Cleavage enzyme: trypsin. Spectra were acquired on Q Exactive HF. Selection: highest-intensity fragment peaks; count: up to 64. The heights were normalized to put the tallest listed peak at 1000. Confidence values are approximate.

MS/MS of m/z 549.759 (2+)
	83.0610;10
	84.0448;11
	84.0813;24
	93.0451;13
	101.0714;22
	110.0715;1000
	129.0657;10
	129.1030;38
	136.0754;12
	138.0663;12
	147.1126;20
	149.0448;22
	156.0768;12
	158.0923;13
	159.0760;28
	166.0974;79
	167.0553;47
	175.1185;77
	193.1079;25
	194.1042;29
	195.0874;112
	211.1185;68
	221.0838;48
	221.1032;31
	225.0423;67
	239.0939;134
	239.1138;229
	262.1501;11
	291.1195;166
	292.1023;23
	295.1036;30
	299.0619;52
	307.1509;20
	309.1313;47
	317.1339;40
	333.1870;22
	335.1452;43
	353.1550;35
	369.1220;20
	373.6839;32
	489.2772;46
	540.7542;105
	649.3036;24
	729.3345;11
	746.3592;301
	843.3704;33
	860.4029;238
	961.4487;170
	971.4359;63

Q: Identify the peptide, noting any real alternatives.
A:
  HTNPC(+57.02)GVASR 99%

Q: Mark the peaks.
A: 175.1185 -> y1, 262.1501 -> y2, 333.1870 -> y3, 489.2772 -> y5, 649.3036 -> y6, 746.3592 -> y7, 373.6839 -> y7++, 860.4029 -> y8, 961.4487 -> y9, 239.1138 -> b2, 353.1550 -> b3, 158.0923 -> y1-NH3, 729.3345 -> y7-NH3, 843.3704 -> y8-NH3, 221.1032 -> b2-H2O, 335.1452 -> b3-H2O, 211.1185 -> a2, 540.7542 -> prec-H2O++, 159.0760 -> internal AS, 110.0715 -> imm. H

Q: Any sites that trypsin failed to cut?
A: No.

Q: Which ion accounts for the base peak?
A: m/z 110.0715 represents imm. H, namely the immonium ion of histidine.

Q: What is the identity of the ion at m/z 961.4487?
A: m/z 961.4487 is labelled y9, which refers to the last 9 residues (TNPCGVASR), charge 1+.

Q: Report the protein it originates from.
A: MGS-like domain-containing protein (LOC100780790, I1LLH3), residues 361 to 370 (not unique: other genes encoding it, 1).